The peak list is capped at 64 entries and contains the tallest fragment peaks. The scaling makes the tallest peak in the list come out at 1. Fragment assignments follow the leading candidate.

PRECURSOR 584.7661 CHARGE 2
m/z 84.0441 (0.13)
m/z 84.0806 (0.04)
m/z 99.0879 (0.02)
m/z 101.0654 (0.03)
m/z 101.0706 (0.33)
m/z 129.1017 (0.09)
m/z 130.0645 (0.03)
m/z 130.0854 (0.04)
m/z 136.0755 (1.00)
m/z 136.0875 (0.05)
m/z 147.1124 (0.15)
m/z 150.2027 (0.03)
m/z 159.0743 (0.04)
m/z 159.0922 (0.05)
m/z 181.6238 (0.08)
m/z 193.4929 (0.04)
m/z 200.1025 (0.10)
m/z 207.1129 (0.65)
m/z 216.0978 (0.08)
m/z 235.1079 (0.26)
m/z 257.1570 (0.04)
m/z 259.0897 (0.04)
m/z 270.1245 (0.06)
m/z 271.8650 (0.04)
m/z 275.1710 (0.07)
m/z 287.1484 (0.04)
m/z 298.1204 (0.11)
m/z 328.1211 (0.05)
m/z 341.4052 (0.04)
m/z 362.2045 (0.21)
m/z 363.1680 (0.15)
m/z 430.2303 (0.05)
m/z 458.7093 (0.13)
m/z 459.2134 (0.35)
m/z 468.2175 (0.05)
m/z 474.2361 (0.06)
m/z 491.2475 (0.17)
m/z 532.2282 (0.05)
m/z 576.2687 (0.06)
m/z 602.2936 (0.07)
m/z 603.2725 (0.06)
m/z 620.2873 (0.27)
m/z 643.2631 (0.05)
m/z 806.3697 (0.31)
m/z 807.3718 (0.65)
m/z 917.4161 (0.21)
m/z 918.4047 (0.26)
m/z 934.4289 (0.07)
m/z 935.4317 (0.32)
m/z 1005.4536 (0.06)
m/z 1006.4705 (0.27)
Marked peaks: 147.1124 is y1, 275.1710 is y2, 362.2045 is y3, 491.2475 is y4, 620.2873 is y5, 806.3697 is y6, 934.4289 is y7, 1005.4536 is y8, 235.1079 is b2, 363.1680 is b3, 129.1017 is y1-H2O, 130.0854 is y1-NH3, 603.2725 is y5-NH3, 458.7093 is y7-H2O++, 532.2282 is b4-NH3, 207.1129 is a2, 200.1025 is AQ internal, 216.0978 is SQ internal, 84.0441 is imm. E-H2O, 84.0806 is imm. K-NH3, 101.0706 is imm. Q, 136.0755 is imm. Y, 159.0922 is imm. W
Shortlist: {"YAQWEESQK": "high"}
Formula: C52H73N13O18; Error: -1.7 ppm; Intensity explained: 59%; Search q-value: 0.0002; Measured neutral mass: 1167.518 Da; Order taken from the database: none

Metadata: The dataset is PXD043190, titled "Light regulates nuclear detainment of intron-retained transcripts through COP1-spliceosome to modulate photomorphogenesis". The sample analysed here came from Arabidopsis thaliana. Experimental condition: genotype: DCS3 overexpression (HA tag); treatment: immunoprecipitation bait DCS3 (HA tag). Digestion protease: trypsin. The mass spectrometer used was Orbitrap Fusion, with HCD as the fragmentation method.